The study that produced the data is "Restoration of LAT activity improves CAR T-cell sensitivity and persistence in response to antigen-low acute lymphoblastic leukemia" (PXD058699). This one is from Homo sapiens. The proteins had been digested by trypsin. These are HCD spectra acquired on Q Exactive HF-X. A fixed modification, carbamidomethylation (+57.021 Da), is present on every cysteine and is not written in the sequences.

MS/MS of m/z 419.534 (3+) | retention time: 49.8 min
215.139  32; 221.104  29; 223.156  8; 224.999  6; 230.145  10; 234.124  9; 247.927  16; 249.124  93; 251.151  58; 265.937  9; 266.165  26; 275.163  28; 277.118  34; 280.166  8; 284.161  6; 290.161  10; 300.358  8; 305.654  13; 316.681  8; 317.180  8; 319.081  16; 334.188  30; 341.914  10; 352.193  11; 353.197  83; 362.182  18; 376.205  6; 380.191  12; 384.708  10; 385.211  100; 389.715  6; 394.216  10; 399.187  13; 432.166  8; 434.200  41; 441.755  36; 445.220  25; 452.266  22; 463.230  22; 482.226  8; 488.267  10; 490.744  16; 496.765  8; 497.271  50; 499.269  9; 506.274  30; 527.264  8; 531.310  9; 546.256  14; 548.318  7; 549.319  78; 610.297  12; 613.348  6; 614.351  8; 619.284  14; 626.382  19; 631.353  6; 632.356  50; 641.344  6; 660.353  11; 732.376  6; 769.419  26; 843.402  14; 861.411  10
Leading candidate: FEIHT[Phospho]PVSDK[Label:2H(4)] - firm, 99%
Monoisotopic mass: 1255.5788 Da
Share of listed intensity explained: 66%
Bond coverage: 7 of 9
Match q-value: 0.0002
Species: Homo sapiens
Measured neutral mass: 1255.580 Da
Order not shown by the fragments: F1-E2, D9-K10
Marked peaks:
215.139  32 = none; 221.104  29 = none; 223.156  8 = internal IH-CO; 224.999  6 = none; 230.145  10 = none; 234.124  9 = none; 247.927  16 = none; 249.124  93 = a(2); 251.151  58 = internal IH; 265.937  9 = none; 266.165  26 = y(2); 275.163  28 = y(5)^2; 277.118  34 = b(2); 280.166  8 = none; 284.161  6 = internal PVS; 290.161  10 = none; 300.358  8 = none; 305.654  13 = b(5)-H3PO4^2; 316.681  8 = y(6)-H3PO4^2; 317.180  8 = none; 319.081  16 = internal HT[Phospho]; 334.188  30 = none; 341.914  10 = none; 352.193  11 = none; 353.197  83 = y(3); 362.182  18 = internal EIH-H2O; 376.205  6 = none; 380.191  12 = internal EIH; 384.708  10 = none; 385.211  100 = y(7)-H3PO4^2; 389.715  6 = none; 394.216  10 = none; 399.187  13 = internal PVSD; 432.166  8 = internal IHT[Phospho]; 434.200  41 = y(7)^2; 441.755  36 = y(8)-H3PO4^2; 445.220  25 = none; 452.266  22 = y(4); 463.230  22 = none; 482.226  8 = y(8)-NH3^2; 488.267  10 = none; 490.744  16 = y(8)^2; 496.765  8 = none; 497.271  50 = none; 499.269  9 = a(4); 506.274  30 = y(9)-H3PO4^2; 527.264  8 = b(4); 531.310  9 = y(5)-H2O; 546.256  14 = y(9)-H2O^2; 548.318  7 = none; 549.319  78 = y(5); 610.297  12 = b(5)-H3PO4; 613.348  6 = none; 614.351  8 = none; 619.284  14 = none; 626.382  19 = none; 631.353  6 = none; 632.356  50 = y(6)-H3PO4; 641.344  6 = none; 660.353  11 = none; 732.376  6 = none; 769.419  26 = y(7)-H3PO4; 843.402  14 = none; 861.411  10 = none